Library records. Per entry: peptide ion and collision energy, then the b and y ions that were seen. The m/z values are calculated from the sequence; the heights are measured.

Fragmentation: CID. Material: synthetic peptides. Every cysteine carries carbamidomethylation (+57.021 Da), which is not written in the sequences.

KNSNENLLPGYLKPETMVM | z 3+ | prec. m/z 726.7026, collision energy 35
243.145 1 b2
249.127 4 y2
330.177 1 b3
344.156 1 b6^2
380.167 1 y3
400.698 3 b7^2
418.206 1 y7^2
444.220 1 b4
457.241 5 b8^2
481.215 1 y4
534.278 1 b10^2
556.280 1 y9^2
573.263 1 b5
615.809 3 b11^2
633.317 42 y11^2
672.351 10 b12^2
687.306 2 b6
689.859 5 y12^2
707.310 8 y6
736.399 1 b13^2
746.401 1 y13^2
800.390 7 b7
803.423 1 y14^2
835.405 6 y7
849.446 2 b15^2
867.944 1 y15^2
899.970 14 b16^2
913.474 30 b8
948.489 3 y8
965.491 100 b17^2
968.481 3 y17^2
1010.527 1 b9
1015.025 67 b18^2
1025.503 1 y18^2
1067.548 1 b10
1111.553 1 y9
1168.574 1 y10
1230.611 1 b11
1265.627 6 y11
1343.695 1 b12

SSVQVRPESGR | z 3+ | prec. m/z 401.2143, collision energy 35
175.071 11 b2
175.119 11 y1
232.140 1 y2
273.138 3 y5^2
274.140 4 b3
319.172 3 y3
329.188 20 b6^2
351.188 17 y6^2
377.714 1 b7^2
442.235 1 b8^2
448.215 1 y4
464.752 91 y8^2
501.267 3 b5
514.262 100 b10^2
514.286 100 y9^2
545.268 22 y5
557.802 6 y10^2
657.368 1 b6
800.437 1 y7

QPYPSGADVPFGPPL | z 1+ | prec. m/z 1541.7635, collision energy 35
530.297 1 y5
573.267 1 b5
627.350 100 y6
630.288 1 b6
701.325 1 b7
726.419 9 y7
816.352 4 b8
841.445 2 y8
912.483 1 y9
915.421 17 b9
969.504 5 y10
1012.473 1 b10
1153.589 24 y12
1159.542 4 b11
1216.563 8 b12
1313.616 3 b13
1316.652 10 y13
1410.669 3 b14
1413.705 1 y14

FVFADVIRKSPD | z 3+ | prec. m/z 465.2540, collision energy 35
134.045 1 y1
231.098 4 y2
247.144 100 b2
301.666 1 y5^2
318.130 3 y3
358.208 1 y6^2
394.213 6 b3
407.743 21 y7^2
446.225 2 y4
465.250 1 b4
465.256 1 y8^2
474.769 1 b8^2
500.775 50 y9^2
538.816 1 b9^2
580.277 4 b5
582.332 1 b10^2
602.326 1 y5
623.843 30 y11^2
679.345 1 b6
715.410 1 y6
792.429 1 b7
814.478 1 y7
929.505 1 y8
948.530 1 b8
1000.542 1 y9

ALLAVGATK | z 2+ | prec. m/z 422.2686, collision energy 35
147.113 1 y1
185.128 36 b2
238.147 1 y5^2
248.160 2 y2
273.666 1 y6^2
298.213 19 b3
319.198 2 y3
330.208 19 y7^2
369.250 14 b4
376.219 17 y4
386.750 3 y8^2
468.318 12 b5
475.287 22 y5
525.340 2 b6
546.325 42 y6
596.377 2 b7
659.409 100 y7
697.424 2 b8
772.493 1 y8

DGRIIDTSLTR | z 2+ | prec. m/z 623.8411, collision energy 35
175.119 1 y1
276.167 1 y2
278.166 1 b5^2
289.169 1 y5^2
329.157 2 b3
386.203 1 b7^2
389.251 1 y3
403.224 1 y7^2
429.719 1 b8^2
442.241 1 b4
476.283 1 y4
486.261 1 b9^2
536.785 1 b10^2
537.817 1 y9^2
555.325 12 b5
566.328 100 y10^2
577.330 51 y5
670.352 39 b6
692.357 6 y6
771.400 1 b7
805.441 7 y7
858.432 2 b8
918.525 8 y8
971.516 3 b9
1072.563 2 b10
1074.627 1 y9
1131.648 1 y10

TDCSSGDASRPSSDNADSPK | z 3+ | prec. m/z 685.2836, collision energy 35
217.082 5 b2
223.616 1 y4^2
244.166 1 y2
259.134 1 y5^2
316.156 1 y6^2
331.198 5 y3
377.113 5 b3
417.185 1 y8^2
446.225 2 y4
464.145 3 b4
509.228 7 y10^2
517.262 1 y5
519.201 6 b10^2
551.177 4 b5
567.728 1 b11^2
587.278 9 y11^2
608.198 4 b6
611.244 2 b12^2
630.794 18 y12^2
631.305 18 y6
666.313 31 y13^2
712.273 1 b14^2
723.225 3 b7
723.826 12 y14^2
746.332 1 y7
752.337 45 y15^2
769.295 1 b15^2
794.262 2 b8
795.853 53 y16^2
804.813 1 b16^2
833.364 1 y8
839.369 91 y17^2
862.327 2 b17^2
881.294 1 b9
905.843 1 b18^2
919.385 100 y18^2
920.396 14 y9
954.369 8 b19^2
976.898 7 y19^2
1017.448 9 y10
1037.395 3 b10
1173.549 1 y11
1221.480 1 b12
1260.582 1 y12
1331.619 1 y13